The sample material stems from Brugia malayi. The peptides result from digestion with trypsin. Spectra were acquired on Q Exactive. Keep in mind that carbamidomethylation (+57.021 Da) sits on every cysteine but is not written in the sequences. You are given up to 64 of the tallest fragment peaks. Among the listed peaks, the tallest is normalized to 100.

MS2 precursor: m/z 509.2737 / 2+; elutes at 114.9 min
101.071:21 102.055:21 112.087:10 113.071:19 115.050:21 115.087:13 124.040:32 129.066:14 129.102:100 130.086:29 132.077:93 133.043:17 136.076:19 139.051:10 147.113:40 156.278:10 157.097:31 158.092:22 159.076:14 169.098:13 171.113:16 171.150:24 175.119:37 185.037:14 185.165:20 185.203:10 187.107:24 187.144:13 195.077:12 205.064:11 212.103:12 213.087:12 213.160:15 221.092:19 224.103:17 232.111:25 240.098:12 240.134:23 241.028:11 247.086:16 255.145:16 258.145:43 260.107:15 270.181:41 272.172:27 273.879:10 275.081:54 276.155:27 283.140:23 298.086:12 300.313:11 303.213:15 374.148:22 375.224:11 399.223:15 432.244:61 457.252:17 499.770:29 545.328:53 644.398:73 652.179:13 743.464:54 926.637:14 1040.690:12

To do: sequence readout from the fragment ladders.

Converting the precursor at m/z 509.2737 (2+) to neutral mass gives 1016.533 Da.

y series (read from the C-terminus; start 19.018, water plus a proton):
y1 147.113: +128.095 = K
y2 276.155: +129.042 = E
y3 375.224: +99.069 = V
y4 432.244: +57.020 = G
y5 545.328: +113.084 = L/I
y6 644.398: +99.070 = V
y7 743.464: +99.066 = V
Between the last y ion and the whole peptide (MH+): 274.08 = a gap that may be C(+57.02) + N (this step gives no order)

b-ion series, N-terminus onward, starting at 1.007 (a proton):
b2 275.081: +274.074 = a gap that may be C(+57.02) + N (this step gives no order)
b3 374.148: +99.067 = V

Sequence with mass gaps: {274.074}VVLGVEK. L stands for leucine or isoleucine, which have the same mass.

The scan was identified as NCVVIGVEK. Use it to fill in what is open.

Gap 274.074 -> NC[Carbamidomethyl] (274.074)
Total: 1016.532 Da calculated, 1016.533 Da from the precursor.

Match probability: 0.99
Fragment assignments:
147.113	y1
276.155	y2
375.224	y3
432.244	y4
545.328	y5
644.398	y6
743.464	y7
275.081	b2
374.148	b3
129.102	y1-H2O
130.086	y1-NH3
258.145	y2-H2O
247.086	a2
270.181	int VIG
399.223	int IGVE
102.055	E immonium
133.043	C(cam) immonium